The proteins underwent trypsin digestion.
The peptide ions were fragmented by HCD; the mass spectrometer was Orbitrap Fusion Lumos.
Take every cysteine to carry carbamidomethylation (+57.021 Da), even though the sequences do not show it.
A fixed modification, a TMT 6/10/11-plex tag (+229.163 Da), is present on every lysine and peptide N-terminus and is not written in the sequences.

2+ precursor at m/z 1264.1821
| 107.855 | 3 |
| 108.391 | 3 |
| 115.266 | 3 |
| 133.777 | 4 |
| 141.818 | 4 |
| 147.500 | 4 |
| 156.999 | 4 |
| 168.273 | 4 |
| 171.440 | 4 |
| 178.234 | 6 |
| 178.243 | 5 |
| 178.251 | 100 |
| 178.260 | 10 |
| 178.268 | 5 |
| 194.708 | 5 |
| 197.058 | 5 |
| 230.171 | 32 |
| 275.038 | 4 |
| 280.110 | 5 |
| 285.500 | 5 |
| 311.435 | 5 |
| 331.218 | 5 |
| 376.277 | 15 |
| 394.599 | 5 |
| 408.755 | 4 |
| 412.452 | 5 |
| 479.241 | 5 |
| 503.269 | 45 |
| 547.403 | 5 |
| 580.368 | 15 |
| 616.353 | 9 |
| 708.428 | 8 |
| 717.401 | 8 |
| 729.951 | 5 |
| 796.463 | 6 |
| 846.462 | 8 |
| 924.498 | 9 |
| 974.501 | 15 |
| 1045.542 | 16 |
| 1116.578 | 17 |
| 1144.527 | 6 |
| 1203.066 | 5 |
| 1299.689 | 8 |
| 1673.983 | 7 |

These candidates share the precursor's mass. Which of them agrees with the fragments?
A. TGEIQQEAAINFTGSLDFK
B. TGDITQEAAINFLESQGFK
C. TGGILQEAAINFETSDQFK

TGDITQEAAINFLESQGFK, listed as B. Looking at matched b and y ions, we get 2 for A, 11 for B and 2 for C.

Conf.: secure, 99%
Fragment assignments: 376.277 y1 +K, 580.368 y3 +GF, 708.428 y4 +Q, 924.498 y6 +ES, 331.218 b1 +T, 503.269 b3 +GD, 616.353 b4 +I, 717.401 b5 +T, 974.501 b7 +QE, 1045.542 b8 +A, 1116.578 b9 +A, 230.171 intact tag